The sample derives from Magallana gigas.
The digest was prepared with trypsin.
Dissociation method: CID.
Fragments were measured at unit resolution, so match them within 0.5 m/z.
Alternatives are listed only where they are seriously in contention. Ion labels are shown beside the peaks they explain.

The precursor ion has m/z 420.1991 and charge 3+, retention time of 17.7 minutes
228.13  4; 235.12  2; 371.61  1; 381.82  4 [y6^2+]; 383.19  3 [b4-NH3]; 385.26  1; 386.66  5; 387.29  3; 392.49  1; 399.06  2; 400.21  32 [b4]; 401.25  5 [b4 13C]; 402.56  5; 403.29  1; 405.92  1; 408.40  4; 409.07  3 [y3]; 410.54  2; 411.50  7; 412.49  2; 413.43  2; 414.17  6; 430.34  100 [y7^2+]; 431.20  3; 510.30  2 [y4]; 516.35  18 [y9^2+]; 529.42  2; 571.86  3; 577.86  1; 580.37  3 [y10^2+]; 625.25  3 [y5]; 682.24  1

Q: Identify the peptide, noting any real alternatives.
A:
- VQGDPHDTYAR, 99%

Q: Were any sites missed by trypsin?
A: There are none.